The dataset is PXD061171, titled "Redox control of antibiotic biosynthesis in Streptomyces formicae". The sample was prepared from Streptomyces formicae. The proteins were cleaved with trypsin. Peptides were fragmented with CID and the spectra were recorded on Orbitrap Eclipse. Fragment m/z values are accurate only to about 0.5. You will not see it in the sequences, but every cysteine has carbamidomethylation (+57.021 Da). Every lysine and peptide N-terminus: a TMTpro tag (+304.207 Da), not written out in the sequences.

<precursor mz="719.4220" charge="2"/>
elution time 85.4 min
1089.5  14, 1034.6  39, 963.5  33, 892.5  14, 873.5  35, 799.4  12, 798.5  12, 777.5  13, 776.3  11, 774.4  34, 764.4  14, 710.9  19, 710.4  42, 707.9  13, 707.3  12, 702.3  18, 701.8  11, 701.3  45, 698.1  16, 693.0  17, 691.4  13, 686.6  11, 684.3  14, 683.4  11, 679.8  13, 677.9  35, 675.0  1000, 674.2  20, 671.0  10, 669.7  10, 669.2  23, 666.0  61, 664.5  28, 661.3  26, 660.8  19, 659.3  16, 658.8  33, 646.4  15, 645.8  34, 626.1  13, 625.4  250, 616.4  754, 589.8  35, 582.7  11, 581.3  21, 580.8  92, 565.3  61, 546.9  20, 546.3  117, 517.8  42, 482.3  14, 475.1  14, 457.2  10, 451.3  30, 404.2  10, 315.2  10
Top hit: LGADVLINYR
Probability: 0.60
Runners-up: something unlisted (confidence 0.40)
Precursor neutral mass: 1436.829 Da
Marked peaks:
1089.5  14 <?>, 1034.6  39 <?>, 963.5  33 <y8>, 892.5  14 <?>, 873.5  35 <b6>, 799.4  12 <?>, 798.5  12 <?>, 777.5  13 <?>, 776.3  11 <?>, 774.4  34 <?>, 764.4  14 <?>, 710.9  19 <?>, 710.4  42 <precursor-H2O(2+)>, 707.9  13 <?>, 707.3  12 <?>, 702.3  18 <?>, 701.8  11 <?>, 701.3  45 <?>, 698.1  16 <?>, 693.0  17 <?>, 691.4  13 <?>, 686.6  11 <?>, 684.3  14 <?>, 683.4  11 <?>, 679.8  13 <?>, 677.9  35 <?>, 675.0  1000 <?>, 674.2  20 <?>, 671.0  10 <?>, 669.7  10 <?>, 669.2  23 <?>, 666.0  61 <?>, 664.5  28 <?>, 661.3  26 <?>, 660.8  19 <?>, 659.3  16 <?>, 658.8  33 <?>, 646.4  15 <?>, 645.8  34 <?>, 626.1  13 <?>, 625.4  250 <?>, 616.4  754 <?>, 589.8  35 <?>, 582.7  11 <?>, 581.3  21 <?>, 580.8  92 <?>, 565.3  61 <y4>, 546.9  20 <?>, 546.3  117 <b3>, 517.8  42 <?>, 482.3  14 <?>, 475.1  14 <?>, 457.2  10 <?>, 451.3  30 <?>, 404.2  10 <?>, 315.2  10 <?>